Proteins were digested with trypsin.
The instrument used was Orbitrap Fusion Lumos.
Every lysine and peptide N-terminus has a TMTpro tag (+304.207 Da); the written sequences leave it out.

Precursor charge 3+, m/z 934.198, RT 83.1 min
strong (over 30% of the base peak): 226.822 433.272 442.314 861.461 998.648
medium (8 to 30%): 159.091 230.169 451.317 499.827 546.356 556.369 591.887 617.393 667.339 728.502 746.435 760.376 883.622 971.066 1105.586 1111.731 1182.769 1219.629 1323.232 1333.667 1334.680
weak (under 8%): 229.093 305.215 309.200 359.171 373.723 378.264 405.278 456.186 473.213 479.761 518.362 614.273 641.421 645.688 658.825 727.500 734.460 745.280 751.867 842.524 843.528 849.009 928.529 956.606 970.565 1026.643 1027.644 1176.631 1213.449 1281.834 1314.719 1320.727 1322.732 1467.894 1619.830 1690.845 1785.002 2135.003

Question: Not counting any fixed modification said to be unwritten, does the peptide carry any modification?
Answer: The answer is yes: deamidation on N14.

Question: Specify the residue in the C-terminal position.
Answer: Lysine (K).

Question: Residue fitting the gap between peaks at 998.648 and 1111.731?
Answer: The gap is 113.083, which matches leucine or isoleucine (L/I), residue mass 113.084.

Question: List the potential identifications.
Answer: {"QLAEDPFNNWVALN(+0.98)KK": 0.99}

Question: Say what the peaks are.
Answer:
- 159.091: imm(W)
- 229.093: NN internal
- 305.215: cleaved tag
- 359.171: PFN internal
- 405.278: a(1)
- 433.272: b(1)
- 442.314: y(2) 2+
- 451.317: y(1)
- 473.213: PFNN internal
- 499.827: y(3) 2+
- 518.362: a(2)
- 546.356: b(2)
- 556.369: y(4) 2+
- 591.887: y(5) 2+
- 617.393: b(3)
- 641.421: y(6) 2+
- 734.460: y(7) 2+
- 746.435: b(4)
- 861.461: b(5)
- 883.622: y(2)
- 928.529: precursor-NH3 3+
- 970.565: y(11) 2+
- 971.066: y(11) 2+ 13C
- 998.648: y(3)
- 1105.586: b(7)
- 1111.731: y(4)
- 1182.769: y(5)
- 1219.629: b(8)
- 1281.834: y(6)
- 1333.667: b(9)
- 1334.680: b(9) 13C

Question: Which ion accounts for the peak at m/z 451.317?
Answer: m/z 451.317 is due to y(1), that is, the last residue (K), charge 1+.

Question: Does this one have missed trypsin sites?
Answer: 1 missed: after K15.